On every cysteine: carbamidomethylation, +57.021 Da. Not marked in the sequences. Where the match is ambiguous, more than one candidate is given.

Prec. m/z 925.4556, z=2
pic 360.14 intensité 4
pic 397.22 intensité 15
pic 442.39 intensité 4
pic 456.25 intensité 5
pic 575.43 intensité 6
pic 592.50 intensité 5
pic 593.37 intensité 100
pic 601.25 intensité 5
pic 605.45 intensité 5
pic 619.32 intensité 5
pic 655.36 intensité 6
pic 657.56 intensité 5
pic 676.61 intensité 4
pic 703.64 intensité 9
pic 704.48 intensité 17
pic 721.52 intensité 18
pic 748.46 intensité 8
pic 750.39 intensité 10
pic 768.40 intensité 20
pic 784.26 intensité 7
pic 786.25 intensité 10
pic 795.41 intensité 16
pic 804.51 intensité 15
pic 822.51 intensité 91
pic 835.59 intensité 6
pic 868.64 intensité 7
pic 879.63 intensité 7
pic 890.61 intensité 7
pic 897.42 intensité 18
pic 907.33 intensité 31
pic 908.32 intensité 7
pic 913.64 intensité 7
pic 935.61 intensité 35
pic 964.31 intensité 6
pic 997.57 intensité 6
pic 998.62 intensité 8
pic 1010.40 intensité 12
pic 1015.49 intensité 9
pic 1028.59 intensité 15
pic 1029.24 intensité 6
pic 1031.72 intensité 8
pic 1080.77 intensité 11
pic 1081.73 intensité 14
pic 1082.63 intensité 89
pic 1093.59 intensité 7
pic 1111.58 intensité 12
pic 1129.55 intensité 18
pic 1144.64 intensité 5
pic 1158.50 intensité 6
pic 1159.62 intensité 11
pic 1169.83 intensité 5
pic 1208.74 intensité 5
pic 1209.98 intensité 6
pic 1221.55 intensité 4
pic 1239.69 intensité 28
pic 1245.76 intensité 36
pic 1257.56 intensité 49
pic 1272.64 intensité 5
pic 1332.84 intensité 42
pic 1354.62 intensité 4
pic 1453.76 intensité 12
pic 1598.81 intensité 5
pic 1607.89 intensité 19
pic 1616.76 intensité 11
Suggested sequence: IESGMSYFITQPVYSK [confident]
Mods: none; Molecular formula: C85H128N18O26S; Calculated mass: 1848.8968 Da; Error: -0.1 ppm; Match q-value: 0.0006; Source protein: 5-methyltetrahydrofolate-homocysteine methyltransferase (metH, A0A0H3KAS5); Taxon: Staphylococcus aureus
Fragment assignments: 593.37 (y(5)), 822.51 (y(7)), 1082.63 (y(9)), 1257.56 (b(11)), 1332.84 (y(11)), 1245.76 (y(10)), 935.61 (y(8)), 1239.69 (b(11)-H2O), 768.40 (b(7)), 1607.89 (y(14)), 721.52 (y(6)), 897.42 (b(8)-H2O), 1129.55 (b(10)), 704.48 (y(6)-NH3), 795.41 (y(14)-H2O 2+), 397.22 (y(3)), 1028.59 (b(9)), 804.51 (y(7)-H2O or y(14) 2+), 1111.58 (b(10)-H2O), 1453.76 (b(13)), 1616.76 (b(14)), 750.39 (b(7)-H2O), 575.43 (y(5)-H2O), 1598.81 (b(14)-H2O), 605.45 (b(6)), 1354.62 (b(12))

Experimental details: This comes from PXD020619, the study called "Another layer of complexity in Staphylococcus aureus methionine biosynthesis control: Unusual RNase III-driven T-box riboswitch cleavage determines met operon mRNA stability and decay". The sample was sourced from Staphylococcus aureus subsp. aureus str. Newman. The sample: strain: Newman; material: cells; medium: chemically defined medium without methionine; treatment: methionine addition after methionine deprivation; dose: 10 mM methionine. The digest was prepared with trypsin. Fragment m/z values are accurate only to about 0.5.